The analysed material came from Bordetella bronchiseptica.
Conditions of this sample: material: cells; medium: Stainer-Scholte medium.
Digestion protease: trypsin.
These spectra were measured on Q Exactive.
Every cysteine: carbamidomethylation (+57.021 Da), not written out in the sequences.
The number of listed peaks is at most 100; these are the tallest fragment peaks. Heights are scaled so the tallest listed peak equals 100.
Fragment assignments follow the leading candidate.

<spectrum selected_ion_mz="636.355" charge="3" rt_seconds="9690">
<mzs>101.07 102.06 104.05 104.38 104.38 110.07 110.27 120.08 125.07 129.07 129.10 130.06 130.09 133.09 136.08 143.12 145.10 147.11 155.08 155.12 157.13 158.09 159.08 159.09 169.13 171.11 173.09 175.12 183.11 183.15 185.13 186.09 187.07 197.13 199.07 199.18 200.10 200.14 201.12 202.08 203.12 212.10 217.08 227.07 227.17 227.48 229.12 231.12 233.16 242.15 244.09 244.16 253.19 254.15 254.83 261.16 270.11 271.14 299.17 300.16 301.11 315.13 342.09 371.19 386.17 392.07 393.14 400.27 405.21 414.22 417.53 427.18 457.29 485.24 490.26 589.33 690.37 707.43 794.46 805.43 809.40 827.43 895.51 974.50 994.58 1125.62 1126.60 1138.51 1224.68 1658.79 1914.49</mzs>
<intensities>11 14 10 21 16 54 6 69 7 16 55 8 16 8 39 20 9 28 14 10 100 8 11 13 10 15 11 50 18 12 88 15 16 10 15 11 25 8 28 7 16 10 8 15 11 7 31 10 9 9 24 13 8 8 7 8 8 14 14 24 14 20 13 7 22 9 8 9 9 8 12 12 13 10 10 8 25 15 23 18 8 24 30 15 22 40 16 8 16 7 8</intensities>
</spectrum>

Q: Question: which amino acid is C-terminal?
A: Lysine (K)

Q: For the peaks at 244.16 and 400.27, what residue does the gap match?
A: The residue mass of arginine (R) is 156.10, which matches the gap of 156.11.

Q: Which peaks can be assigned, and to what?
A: imm. M 104.05 | imm. H 110.07 | y1-18 129.10 | y1-17 130.09 | y1 147.11 | a2 157.13 | b2 185.13 | int(AGA) 200.10 | int(AAV) 242.15 | int(DAG) 244.09 | y2 244.16 | int(AGAA) 271.14 | int(GAAV) 299.17 | int(ALD) 300.16 | int(DAGA) 315.13 | int(ALDA) 371.19 | y3 400.27 | y4 457.29 | y6 707.43 | y7 794.46 | y16^2 805.43 | y8 895.51 | y9 994.58 | y10 1125.62 | y11 1224.68

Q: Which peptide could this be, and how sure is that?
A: LALDAGAAVMVTSHLGRPK (near certain)
Probably mixed in: EDDLANDYFHTVSVER (3+, m/z 637.29): y1 175.12 | y4 490.26 | y5 589.33 | y6 690.37 | y7 827.43 | y8 974.50